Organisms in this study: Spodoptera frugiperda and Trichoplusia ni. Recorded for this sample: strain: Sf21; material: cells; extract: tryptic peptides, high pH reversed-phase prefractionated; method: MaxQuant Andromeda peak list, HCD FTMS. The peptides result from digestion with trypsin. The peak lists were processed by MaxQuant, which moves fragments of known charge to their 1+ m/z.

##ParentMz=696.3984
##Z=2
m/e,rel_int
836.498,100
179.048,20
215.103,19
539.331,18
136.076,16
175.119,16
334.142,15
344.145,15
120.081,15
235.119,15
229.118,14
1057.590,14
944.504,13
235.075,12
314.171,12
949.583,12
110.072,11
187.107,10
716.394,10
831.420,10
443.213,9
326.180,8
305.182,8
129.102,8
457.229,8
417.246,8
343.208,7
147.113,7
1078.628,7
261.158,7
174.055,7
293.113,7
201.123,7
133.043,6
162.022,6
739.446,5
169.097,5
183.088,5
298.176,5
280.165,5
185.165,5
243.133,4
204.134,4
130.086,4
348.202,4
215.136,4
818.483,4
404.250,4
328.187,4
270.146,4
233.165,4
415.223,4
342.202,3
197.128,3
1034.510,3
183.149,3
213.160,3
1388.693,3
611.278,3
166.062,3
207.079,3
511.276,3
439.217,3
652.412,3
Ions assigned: 836.498 [y8], 215.103 [b2], 539.331 [y5], 175.119 [y1], 344.145 [int(DVE)], 314.171 [b3], 949.583 [y9], 187.107 [a2], 443.213 [b4], 326.180 [y3-NH3], 457.229 [int(DVEL)], 343.208 [y3], 1078.628 [y10], 739.446 [y7], 298.176 [int(LPS)], 280.165 [int(LPS-H2O)], 818.483 [y8-H2O], 342.202 [int(VEL)], 652.412 [y6]
Possible sequences:
1. VDVELPSLPVPAR (99%)
Modifications: none | Calculated monoisotopic mass: 1390.7820 Da | Share of listed intensity explained: 46% | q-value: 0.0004 | Observed mass: 1390.782 Da